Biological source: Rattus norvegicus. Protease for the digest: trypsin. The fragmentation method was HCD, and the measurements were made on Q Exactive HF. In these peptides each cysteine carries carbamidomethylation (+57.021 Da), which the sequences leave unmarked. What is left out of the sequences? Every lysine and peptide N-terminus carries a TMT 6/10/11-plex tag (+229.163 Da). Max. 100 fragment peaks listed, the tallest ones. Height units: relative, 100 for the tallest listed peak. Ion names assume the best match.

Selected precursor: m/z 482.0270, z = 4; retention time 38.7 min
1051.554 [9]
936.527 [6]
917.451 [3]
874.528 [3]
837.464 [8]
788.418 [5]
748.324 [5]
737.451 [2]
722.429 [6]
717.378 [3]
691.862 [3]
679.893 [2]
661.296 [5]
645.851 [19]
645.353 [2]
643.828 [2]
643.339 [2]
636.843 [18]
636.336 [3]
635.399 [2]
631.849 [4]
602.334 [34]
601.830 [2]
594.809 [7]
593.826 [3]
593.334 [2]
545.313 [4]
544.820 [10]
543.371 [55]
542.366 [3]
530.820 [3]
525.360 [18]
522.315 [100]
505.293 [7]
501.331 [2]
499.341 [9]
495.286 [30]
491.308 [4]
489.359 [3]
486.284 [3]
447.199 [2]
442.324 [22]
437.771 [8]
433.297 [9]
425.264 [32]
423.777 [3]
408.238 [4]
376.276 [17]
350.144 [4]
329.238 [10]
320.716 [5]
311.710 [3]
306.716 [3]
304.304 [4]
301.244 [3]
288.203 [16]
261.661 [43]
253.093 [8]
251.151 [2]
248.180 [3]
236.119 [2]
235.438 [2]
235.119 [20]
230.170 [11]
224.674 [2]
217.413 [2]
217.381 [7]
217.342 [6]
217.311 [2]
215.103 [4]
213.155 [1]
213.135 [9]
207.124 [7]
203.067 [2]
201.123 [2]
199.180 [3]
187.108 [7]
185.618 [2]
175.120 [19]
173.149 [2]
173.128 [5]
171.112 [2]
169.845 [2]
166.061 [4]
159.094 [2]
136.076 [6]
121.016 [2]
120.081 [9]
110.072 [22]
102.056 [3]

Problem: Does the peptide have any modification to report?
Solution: No.

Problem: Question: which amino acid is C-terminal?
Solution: Arginine, i.e. R.

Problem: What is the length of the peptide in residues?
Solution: It has 15 residues.

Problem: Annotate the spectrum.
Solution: 175.120: y1+ +R, 288.203: y2+ +L, 425.264: y3+ +H, 213.135: y3++, 522.315: y4+ +P, 261.661: y4++, 635.399: y5+ +L, 722.429: y6+ +S, 837.464: y7+ +D, 936.527: y8+ +V, 1051.554: y9+ +D, 594.809: y10++ +H, 643.339: y11++ +P, 691.862: y12++ +P, 329.238: b1+ +V, 442.324: b2+ +L, 543.371: b3+ +T, 874.528: b6+ +PPH, 437.771: b6++, 495.286: b7++ +D, 544.820: b8++ +V, 602.334: b9++ +D, 645.851: b10++ +S, 408.238: y3-NH3+, 505.293: y4-NH3+, 525.360: b3-H2O+, 486.284: b7-H2O++, 593.334: b9-H2O++, 636.843: b10-H2O++, 301.244: a1+, 173.128: internal SL-CO, 187.108: internal DV-CO, 201.123: internal SL, 203.067: internal DS, 207.124: internal PH-CO, 215.103: internal DV, 235.119: internal PH, 251.151: internal HL, 253.093: internal HD, 350.144: internal PHD, 447.199: internal PPHD, 661.296: internal PPHDVD, 110.072: Imm-H, 230.170: whole tag

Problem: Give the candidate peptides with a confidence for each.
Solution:
1. VLTPPHDVDSLPHLR | 99%

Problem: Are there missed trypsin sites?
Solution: No missed sites.

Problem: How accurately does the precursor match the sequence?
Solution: Theory gives m/z 482.0256; the error is then +2.9 ppm.